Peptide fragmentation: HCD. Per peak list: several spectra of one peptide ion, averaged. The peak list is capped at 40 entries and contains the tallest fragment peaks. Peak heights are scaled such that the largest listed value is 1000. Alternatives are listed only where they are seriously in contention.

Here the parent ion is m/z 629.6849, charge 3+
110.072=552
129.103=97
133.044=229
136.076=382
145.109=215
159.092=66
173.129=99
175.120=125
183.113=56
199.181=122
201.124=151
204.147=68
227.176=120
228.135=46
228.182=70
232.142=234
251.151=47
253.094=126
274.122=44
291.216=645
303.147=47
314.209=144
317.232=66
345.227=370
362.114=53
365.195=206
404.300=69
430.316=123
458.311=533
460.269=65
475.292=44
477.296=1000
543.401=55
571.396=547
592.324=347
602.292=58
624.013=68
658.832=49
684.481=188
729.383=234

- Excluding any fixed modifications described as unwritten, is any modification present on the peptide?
  Yes. To report: an iTRAQ 4-plex tag on the N-terminus, carbamidomethylation on C6 and an iTRAQ 4-plex tag on K13.

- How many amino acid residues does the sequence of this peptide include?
  Residues: 13.

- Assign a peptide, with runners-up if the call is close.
  1. (+144.10)-SIILLC(+57.02)SNLHDWK(+144.10)	0.99

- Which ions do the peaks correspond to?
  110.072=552 [imm. H]
129.103=97 [?]
133.044=229 [imm. C(cam)]
136.076=382 [?]
145.109=215 [cleaved tag]
159.092=66 [imm. W]
173.129=99 [?]
175.120=125 [?]
183.113=56 [?]
199.181=122 [internal II-CO]
201.124=151 [?]
204.147=68 [a1]
227.176=120 [internal II]
228.135=46 [internal NL]
228.182=70 [?]
232.142=234 [b1]
251.151=47 [internal LH]
253.094=126 [internal HD]
274.122=44 [internal LC(+57.02)]
291.216=645 [y1]
303.147=47 [?]
314.209=144 [?]
317.232=66 [a2]
345.227=370 [b2]
362.114=53 [internal C(+57.02)SN]
365.195=206 [y4 2+]
404.300=69 [?]
430.316=123 [a3]
458.311=533 [b3]
460.269=65 [y2-NH3]
475.292=44 [?]
477.296=1000 [y2]
543.401=55 [a4]
571.396=547 [b4]
592.324=347 [y3]
602.292=58 [y8 2+]
624.013=68 [prec-NH3 3+]
658.832=49 [y9 2+]
684.481=188 [b5]
729.383=234 [y4]

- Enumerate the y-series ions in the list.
  y1, y2, y3, y4, y8 and y9.

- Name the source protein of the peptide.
  Merozoite surface protein P92 (PF92, Q8ID66), residues 245 to 257.